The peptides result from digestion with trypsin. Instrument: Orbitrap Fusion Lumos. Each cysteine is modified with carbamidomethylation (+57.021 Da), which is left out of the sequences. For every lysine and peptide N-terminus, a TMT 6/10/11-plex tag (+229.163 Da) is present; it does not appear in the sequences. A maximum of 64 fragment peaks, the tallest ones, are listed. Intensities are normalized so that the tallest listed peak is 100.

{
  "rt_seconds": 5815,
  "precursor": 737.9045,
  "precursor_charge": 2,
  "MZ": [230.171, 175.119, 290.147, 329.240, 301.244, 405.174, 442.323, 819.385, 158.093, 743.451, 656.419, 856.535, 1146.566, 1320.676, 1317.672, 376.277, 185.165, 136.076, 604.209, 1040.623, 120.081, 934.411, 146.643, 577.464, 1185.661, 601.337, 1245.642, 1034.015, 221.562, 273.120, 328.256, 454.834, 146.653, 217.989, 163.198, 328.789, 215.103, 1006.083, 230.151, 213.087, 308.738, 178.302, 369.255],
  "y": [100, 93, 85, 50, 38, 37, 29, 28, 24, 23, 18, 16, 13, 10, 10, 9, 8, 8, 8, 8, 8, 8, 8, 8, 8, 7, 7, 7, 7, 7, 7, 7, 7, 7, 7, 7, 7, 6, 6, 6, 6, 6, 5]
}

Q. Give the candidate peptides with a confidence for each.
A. VLVDSLVDDDR
Confidence: confident

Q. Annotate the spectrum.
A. 158.093 = y1-NH3, 175.119 = y1, 215.103 = internal VD, 230.171 = whole tag, 273.120 = y2-NH3, 290.147 = y2, 301.244 = a1, 329.240 = b1, 405.174 = y3, 442.323 = b2, 656.419 = b4, 743.451 = b5, 819.385 = y7, 856.535 = b6, 934.411 = y8, 1146.566 = y10, 1185.661 = b9

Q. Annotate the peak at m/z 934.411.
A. m/z 934.411 is y8: the last 8 residues (DSLVDDDR), charge 1+.

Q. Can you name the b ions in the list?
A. b1, b2, b4, b5, b6 and b9.

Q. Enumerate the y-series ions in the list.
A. y1, y2, y3, y7, y8 and y10.

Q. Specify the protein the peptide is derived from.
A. MKIAA0225 protein (Nup205, Q6ZQG1), residues 1583 to 1593.